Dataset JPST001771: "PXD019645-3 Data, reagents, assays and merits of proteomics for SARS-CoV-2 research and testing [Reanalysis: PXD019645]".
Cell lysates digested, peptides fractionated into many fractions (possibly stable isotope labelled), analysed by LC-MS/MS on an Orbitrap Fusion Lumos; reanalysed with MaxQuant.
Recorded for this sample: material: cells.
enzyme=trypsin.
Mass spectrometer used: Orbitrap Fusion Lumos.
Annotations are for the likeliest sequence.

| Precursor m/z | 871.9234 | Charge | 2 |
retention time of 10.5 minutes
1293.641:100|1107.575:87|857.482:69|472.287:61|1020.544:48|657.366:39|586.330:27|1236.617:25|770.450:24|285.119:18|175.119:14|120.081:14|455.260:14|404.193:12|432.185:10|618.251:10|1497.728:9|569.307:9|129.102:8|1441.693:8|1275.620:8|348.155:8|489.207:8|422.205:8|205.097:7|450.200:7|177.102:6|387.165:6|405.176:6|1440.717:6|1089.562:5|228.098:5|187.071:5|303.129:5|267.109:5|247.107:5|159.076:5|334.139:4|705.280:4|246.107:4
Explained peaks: 1293.641 (y12) | 1107.575 (y10) | 857.482 (y8) | 472.287 (y4) | 1020.544 (y9) | 657.366 (y6) | 586.330 (y5) | 1236.617 (y11) | 770.450 (y7) | 285.119 (b4-H2O) | 175.119 (y1) | 120.081 (imm F) | 455.260 (y4-NH3) | 432.185 (b5-H2O) | 618.251 (b7-H2O) | 1497.728 (y14) | 569.307 (y5-NH3) | 1275.620 (y12-H2O) | 489.207 (b6-H2O) | 422.205 (a5) | 205.097 (internal-GF) | 450.200 (b5) | 177.102 (internal-GF-CO) | 1440.717 (y13) | 1089.562 (y10-H2O) | 228.098 (b3-H2O) | 187.071 (internal-GE) | 303.129 (b4) | 159.076 (internal-GT) | 334.139 (internal-FGE) | 705.280 (b8-H2O) | 246.107 (b3)
Rank 1: SGTGFGESYSLANPSIR
Match confidence: confident, 99%
PTMs: none | Calculated mass: 1741.8271 Da | Precursor mass error: +2.9 ppm | Share of listed intensity explained: 92% | Backbone bonds with an ion: 12 of 16 | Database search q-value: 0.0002 | Observed mass: 1741.832 Da | Residues whose order the peaks leave open: S1-T3, P14-I16